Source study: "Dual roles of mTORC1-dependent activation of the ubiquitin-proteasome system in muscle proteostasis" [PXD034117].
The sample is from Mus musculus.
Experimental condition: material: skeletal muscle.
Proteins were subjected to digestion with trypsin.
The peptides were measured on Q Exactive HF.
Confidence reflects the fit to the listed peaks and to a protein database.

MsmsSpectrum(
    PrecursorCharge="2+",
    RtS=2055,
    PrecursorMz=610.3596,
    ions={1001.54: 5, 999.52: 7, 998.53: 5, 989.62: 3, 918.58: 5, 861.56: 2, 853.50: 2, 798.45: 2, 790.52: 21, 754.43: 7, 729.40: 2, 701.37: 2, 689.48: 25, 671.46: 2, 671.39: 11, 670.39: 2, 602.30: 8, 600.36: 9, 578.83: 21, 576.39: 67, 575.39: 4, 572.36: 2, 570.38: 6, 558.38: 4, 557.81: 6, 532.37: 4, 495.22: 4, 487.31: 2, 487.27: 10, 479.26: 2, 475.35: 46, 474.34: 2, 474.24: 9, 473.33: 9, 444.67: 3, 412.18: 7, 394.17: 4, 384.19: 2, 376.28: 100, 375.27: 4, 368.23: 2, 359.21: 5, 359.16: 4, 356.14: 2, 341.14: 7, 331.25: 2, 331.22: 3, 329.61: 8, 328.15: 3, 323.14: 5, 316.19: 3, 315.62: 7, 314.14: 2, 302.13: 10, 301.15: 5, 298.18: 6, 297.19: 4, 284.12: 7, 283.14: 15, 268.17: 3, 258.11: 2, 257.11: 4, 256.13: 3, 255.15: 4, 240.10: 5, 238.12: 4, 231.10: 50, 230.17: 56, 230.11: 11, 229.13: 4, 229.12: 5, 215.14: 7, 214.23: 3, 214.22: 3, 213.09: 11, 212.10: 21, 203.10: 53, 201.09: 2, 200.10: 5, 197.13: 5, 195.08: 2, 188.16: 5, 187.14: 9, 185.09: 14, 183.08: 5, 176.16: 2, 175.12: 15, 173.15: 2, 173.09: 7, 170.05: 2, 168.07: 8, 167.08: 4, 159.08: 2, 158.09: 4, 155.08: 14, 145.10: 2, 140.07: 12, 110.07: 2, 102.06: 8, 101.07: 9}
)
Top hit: TEAGATLTVK[+229.1629]
Chance of being right: 0.99
Modified residues: a TMT 6/10/11-plex tag on K10 | Formula: C50[13C]4H95N12[15N]O18 | Calculated monoisotopic mass: 1218.7023 Da | Mass error: +2.0 ppm | Protein: Myosin-2 (Myh2, G3UW82) | Order not shown by the fragments: T1-E2
Fragment matches: 102.06 is E immonium; 145.10 is AT-CO internal; 155.08 is AT-H2O internal; 173.09 is AT internal; 183.08 is EA-H2O internal; 187.14 is TL-CO internal; 197.13 is TL-H2O internal; 200.10 is AGA internal; 201.09 is EA internal; 203.10 is a2; 212.10 is GAT-H2O internal; 213.09 is b2-H2O; 215.14 is TL internal; 230.11 is GAT internal; 230.17 is cleaved tag; 231.10 is b2; 240.10 is EAG-H2O internal; 258.11 is EAG internal; 284.12 is b3-H2O; 298.18 is TLT-H2O internal; 301.15 is AGAT internal; 302.13 is b3; 316.19 is TLT internal; 341.14 is b4-H2O; 359.16 is b4; 376.28 is y1; 412.18 is b5-H2O; 475.35 is y2; 558.38 is y3-H2O; 576.39 is y3; 689.48 is y4; 790.52 is y5; 861.56 is y6; 918.58 is y7; 989.62 is y8